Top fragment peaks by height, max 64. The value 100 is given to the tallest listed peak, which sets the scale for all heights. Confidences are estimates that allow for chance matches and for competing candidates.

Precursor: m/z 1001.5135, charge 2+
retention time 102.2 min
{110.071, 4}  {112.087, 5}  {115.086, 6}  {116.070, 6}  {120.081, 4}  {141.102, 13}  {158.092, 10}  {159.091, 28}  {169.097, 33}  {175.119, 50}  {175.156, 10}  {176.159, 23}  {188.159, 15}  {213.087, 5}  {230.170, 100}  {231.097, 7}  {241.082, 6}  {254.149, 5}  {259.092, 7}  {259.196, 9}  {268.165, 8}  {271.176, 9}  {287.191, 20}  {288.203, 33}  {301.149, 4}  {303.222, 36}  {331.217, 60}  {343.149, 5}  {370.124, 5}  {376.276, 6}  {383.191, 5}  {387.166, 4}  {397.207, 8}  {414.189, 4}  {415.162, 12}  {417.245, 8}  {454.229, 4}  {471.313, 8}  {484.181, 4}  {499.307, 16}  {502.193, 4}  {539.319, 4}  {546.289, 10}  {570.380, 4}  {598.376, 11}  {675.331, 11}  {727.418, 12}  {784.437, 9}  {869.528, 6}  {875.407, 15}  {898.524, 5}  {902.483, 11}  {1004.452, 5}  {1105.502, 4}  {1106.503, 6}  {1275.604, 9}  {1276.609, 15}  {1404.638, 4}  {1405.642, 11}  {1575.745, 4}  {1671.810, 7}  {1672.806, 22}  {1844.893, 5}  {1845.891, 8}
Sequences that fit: {"[+229.1629]-TPAVEGLTEAEEEELR": "99%"}
Formula: C82[13C]4H141N20[15N]O33
Calculated mass: 2001.0105 Da
Measured neutral mass: 2001.012 Da
What each peak is: 175.119 y1, 288.203 y2, 417.245 y3, 546.289 y4, 675.331 y5, 875.407 y7, 1004.452 y8, 1105.502 y9, 1275.604 y11, 1404.638 y12, 1671.810 y15, 331.217 b1, 499.307 b3, 598.376 b4, 727.418 b5, 784.437 b6, 158.092 y1-NH3, 271.176 y2-NH3, 303.222 a1, 471.313 a3, 570.380 a4, 141.102 int(PA-CO), 169.097 int(PA), 213.087 int(TE-H2O), 231.097 int(TE), 241.082 int(EE-H2O), 259.092 int(EE), 268.165 int(PAV), 397.207 int(PAVE), 454.229 int(PAVEG), 112.087 Imm-R-NH3, 230.170 tag ion

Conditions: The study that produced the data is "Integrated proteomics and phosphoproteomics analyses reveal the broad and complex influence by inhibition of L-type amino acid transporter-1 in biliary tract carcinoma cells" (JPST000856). Species sampled: Homo sapiens. Recorded for this sample: strain: KKU-100; material: biliary tract cancer cells; extract: whole proteome. enzyme=trypsin. MS instrument: Q Exactive.